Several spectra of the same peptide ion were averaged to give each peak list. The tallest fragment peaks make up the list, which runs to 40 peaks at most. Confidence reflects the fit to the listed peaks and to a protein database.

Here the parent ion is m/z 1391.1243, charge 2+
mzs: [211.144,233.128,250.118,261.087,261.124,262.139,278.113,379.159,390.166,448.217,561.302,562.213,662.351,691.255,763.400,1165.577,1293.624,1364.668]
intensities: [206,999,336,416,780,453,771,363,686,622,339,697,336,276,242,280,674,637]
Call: NYTPYEGDESF(deam)LAGATEATTTLWDK [0.90]
Formula: C124H177N27O46
Monoisotopic mass: 2780.2341 Da
Matched intensity: 98%
Protein's organism: Escherichia coli
Order taken from the database: N1-Y2, P4-L12, G14-A15, T16-T19, D24-K25
Annotation: 233.128 internal PY-CO, 261.124 internal PY, 278.113 b2, 562.213 internal PYEGD, 390.166 internal PYE, 1293.624 y12, 1364.668 y13, 448.217 y3, 262.139 y2, 261.087 b2-NH3, 379.159 b3, 561.302 y4, 250.118 a2, 662.351 y5, 1165.577 y10, 691.255 internal PYEGDE, 763.400 y6

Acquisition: Sample origin: Escherichia coli. Fragmentation was done with HCD.